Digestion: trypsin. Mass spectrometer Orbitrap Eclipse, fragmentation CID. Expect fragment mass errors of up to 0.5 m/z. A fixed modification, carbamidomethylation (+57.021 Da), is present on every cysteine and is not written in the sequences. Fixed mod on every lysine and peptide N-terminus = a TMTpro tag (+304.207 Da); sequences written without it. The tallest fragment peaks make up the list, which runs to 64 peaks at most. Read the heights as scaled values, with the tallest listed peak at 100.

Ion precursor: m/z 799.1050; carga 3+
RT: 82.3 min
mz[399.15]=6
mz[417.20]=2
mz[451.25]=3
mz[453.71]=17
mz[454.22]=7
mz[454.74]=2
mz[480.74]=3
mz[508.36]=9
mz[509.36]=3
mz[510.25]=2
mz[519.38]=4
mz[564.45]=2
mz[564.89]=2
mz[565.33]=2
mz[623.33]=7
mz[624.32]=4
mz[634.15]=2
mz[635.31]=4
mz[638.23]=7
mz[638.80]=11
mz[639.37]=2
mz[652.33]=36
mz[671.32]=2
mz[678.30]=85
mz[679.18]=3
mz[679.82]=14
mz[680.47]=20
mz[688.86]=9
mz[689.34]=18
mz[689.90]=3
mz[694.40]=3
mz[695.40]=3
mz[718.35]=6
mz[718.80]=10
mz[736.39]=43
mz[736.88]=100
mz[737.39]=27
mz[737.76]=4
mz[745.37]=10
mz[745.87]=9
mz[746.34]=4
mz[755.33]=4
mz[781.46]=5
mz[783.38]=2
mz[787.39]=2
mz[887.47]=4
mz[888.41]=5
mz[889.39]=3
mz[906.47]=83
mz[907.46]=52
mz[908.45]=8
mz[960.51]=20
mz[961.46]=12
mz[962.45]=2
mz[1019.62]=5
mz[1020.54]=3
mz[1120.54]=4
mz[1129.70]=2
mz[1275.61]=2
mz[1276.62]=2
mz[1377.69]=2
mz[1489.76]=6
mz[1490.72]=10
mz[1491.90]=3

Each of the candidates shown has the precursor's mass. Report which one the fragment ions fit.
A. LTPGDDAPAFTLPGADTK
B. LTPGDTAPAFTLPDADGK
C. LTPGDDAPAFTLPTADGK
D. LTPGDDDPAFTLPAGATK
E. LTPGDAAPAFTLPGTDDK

Chosen: B (LTPGDTAPAFTLPDADGK). Series b and y, matched ions: 2 for A, 16 for B, 5 for C, 7 for D and 2 for E.

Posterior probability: 0.99
Ion assignments: {"736.88": "b12-H2O^2", "906.47": "y6", "907.46": "y6 iso1", "960.51": "b7", "689.34": "b11^2", "453.71": "y6^2", "679.82": "b11-H2O^2", "961.46": "b7 iso1", "638.80": "b10^2", "718.80": "y11^2", "508.36": "y2", "745.87": "b12^2", "623.33": "y3", "1489.76": "b12", "1019.62": "y7", "888.41": "y6-H2O", "1120.54": "y8", "519.38": "b2", "1020.54": "y7 iso1", "451.25": "y1", "509.36": "y2 iso1", "694.40": "y4", "564.89": "b9^2", "1275.61": "b10"}